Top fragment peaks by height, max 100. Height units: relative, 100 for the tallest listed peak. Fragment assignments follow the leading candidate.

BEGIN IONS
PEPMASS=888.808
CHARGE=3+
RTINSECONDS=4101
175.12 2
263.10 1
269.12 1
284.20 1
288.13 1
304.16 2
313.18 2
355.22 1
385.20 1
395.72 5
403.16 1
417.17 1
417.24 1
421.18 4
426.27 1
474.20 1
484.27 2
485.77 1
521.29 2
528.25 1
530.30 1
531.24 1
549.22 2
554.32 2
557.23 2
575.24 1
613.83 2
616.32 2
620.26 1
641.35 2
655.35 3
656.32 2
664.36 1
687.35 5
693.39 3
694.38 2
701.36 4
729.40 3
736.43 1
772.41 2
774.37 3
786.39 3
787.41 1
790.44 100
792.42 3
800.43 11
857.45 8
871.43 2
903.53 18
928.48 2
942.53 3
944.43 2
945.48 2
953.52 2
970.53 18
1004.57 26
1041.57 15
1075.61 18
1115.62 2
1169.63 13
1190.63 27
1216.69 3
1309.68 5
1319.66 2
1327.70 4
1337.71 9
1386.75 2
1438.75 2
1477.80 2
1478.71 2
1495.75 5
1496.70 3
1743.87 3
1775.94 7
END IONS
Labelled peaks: 175.12 y1+, 284.20 b3+, 304.16 y2+, 313.18 LAQ internal, 395.72 y6++, 417.24 y3+, 426.27 b5+, 554.32 b6+, 693.39 y5+, 701.36 b7+, 736.43 b8-CH4SO+, 790.44 y6+, 800.43 b8+, 857.45 b9+, 903.53 y7+, 953.52 b10-NH3+, 970.53 b10+, 1004.57 y8+, 1041.57 b11+, 1075.61 y9+, 1169.63 b12+, 1190.63 y10+, 1309.68 b14-H2O+, 1327.70 b14+, 1337.71 y11+, 1438.75 y12+, 1495.75 y13+, 1743.87 b18-H2O+
Best match: IGIAAQM[Oxidation]VGLAQGTFDATIPYLLER (prob. 99%)
Modified residues: oxidation on M7 | Chemical formula: C120H194N30O36S | Monoisotopic mass: 2663.3993 Da | Matched intensity: 76% | Stretches of unproven order: I1-I3, Y21-L22

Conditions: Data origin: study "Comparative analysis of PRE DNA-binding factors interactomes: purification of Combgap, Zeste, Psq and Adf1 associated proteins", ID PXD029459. The sample was obtained from Drosophila melanogaster. Recorded for this sample: strain: S2 cells; material: nuclear extract; extract: immunoprecipitation eluate. Proteolysis was carried out with trypsin. Which instrument? Orbitrap Fusion Lumos.